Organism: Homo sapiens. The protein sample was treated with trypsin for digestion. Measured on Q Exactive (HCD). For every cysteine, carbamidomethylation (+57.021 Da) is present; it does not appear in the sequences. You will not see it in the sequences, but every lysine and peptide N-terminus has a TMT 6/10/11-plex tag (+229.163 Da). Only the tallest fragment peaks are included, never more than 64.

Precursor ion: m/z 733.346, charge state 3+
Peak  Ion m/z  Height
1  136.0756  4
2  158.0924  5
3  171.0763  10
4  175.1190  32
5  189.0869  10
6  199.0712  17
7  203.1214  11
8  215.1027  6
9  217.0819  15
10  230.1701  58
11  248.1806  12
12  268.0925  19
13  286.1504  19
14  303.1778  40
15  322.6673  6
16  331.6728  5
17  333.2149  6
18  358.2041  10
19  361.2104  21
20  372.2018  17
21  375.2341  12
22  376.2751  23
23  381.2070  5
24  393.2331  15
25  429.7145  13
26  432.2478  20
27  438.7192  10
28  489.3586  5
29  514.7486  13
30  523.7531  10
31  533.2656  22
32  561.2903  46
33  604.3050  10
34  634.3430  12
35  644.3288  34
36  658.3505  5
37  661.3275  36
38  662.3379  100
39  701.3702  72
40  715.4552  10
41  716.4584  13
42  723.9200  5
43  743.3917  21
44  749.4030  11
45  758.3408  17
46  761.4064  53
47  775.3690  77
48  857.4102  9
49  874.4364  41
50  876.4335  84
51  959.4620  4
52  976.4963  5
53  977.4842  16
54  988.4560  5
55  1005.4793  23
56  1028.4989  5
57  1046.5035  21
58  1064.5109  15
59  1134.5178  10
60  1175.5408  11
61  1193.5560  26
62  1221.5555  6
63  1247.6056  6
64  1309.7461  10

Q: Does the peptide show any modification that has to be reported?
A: No.

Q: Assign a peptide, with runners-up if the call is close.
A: MAETVDTSEMVNGATEQR
Assignment confidence: confident

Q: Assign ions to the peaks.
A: 175.1190 (y1); 303.1778 (y2); 533.2656 (y4); 604.3050 (y5); 661.3275 (y6); 775.3690 (y7); 874.4364 (y8); 1005.4793 (y9); 1134.5178 (y10); 1221.5555 (y11); 361.2104 (b1); 432.2478 (b2); 561.2903 (b3); 662.3379 (b4); 761.4064 (b5); 876.4335 (b6); 977.4842 (b7); 1064.5109 (b8); 1193.5560 (b9); 158.0924 (y1-NH3); 286.1504 (y2-NH3); 758.3408 (y7-NH3); 857.4102 (y8-NH3); 988.4560 (y9-NH3); 644.3288 (b4-H2O); 743.3917 (b5-H2O); 959.4620 (b7-H2O); 1046.5035 (b8-H2O); 1175.5408 (b9-H2O); 333.2149 (a1); 634.3430 (a4); 171.0763 (int(TS-H2O)); 189.0869 (int(TS)); 199.0712 (int(DT-H2O)); 215.1027 (int(VD)); 217.0819 (int(DT)); 230.1701 (intact tag)

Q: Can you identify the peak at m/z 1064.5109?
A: m/z 1064.5109 represents b8, namely the first 8 residues (MAETVDTS), charge 1+.

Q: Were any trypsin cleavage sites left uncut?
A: None.

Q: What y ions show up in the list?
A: y1, y2, y4, y5, y6, y7, y8, y9, y10 and y11.